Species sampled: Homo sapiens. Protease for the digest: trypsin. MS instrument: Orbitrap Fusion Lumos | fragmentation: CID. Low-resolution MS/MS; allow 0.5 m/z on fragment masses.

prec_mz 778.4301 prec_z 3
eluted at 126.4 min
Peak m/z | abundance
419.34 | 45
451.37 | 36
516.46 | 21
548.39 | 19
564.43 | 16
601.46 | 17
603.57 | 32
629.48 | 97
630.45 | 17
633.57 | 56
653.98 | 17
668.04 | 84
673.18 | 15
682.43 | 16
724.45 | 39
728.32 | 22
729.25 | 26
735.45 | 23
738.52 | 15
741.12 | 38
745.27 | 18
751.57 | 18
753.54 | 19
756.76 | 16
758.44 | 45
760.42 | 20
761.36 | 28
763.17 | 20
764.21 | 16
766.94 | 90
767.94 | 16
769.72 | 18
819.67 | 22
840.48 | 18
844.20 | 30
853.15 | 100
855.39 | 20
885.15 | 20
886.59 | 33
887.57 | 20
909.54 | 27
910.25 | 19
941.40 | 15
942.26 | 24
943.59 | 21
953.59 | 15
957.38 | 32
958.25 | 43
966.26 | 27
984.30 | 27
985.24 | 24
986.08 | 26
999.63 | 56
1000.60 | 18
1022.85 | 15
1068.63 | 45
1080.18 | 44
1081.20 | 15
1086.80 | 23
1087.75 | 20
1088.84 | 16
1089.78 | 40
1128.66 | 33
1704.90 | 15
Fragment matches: b1+ 419.34, y4+ or b2+ 516.46, a3+ 601.46, b8++ 603.57, y5+ or b3+ 629.48, y10++ 633.57, b9++ 668.04, b10++ 724.45, y12-H2O++ 738.52, y6+ 758.44, b5+ 840.48, b12-H2O++ or y14-H2O++ 844.20, y14++ or b12++ 853.15, y7+ 886.59, y7+ 13C 887.57, y15++ or b13++ 909.54, b6+ 953.59, y16++ 958.25, b14++ 966.26, y8+ 999.63, y8+ 13C 1000.60, b15++ 1022.85, b7+ 1068.63, b16++ 1080.18, y9+ 1128.66, b12+ or y14+ 1704.90
First choice: (+304.21)-NPLPNIDHELQELLIDR, 99%
PTMs: a TMTpro tag on the N-terminus | Chemical formula: C97[13C]7H170N26[15N]2O32 | Backbone bonds with an ion: 11 of 16 | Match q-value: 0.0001 | Organism: Homo sapiens